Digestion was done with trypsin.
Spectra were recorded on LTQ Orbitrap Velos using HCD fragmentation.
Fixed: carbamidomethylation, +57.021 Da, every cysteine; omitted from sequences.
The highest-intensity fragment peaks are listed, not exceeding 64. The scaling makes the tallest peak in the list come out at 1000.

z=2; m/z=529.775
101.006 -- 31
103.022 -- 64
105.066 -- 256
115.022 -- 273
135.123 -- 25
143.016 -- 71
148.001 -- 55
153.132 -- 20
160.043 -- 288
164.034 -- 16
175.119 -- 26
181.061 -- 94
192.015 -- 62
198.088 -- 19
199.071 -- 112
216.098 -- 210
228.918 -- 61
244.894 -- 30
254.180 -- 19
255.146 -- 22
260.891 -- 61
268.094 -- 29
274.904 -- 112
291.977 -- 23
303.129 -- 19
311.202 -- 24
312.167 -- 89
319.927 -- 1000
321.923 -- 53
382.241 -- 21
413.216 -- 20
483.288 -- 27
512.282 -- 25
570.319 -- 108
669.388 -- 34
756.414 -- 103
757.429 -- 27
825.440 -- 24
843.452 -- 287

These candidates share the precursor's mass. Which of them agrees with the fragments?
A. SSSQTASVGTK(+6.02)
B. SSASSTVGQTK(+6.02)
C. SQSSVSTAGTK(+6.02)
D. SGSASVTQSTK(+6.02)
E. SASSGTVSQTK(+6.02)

The peptide is SQSSVSTAGTK(+6.02) (C).

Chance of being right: 99%
Labelled peaks: {"y9": 843.452, "b2": 216.098, "b2-17": 199.071, "y6": 570.319, "y8": 756.414, "y7": 669.388, "y5": 483.288, "y1-18": 135.123, "y9-18": 825.440, "y3": 311.202, "y4": 382.241, "y1": 153.132, "y2": 254.180, "b2-18": 198.088, "b3": 303.129}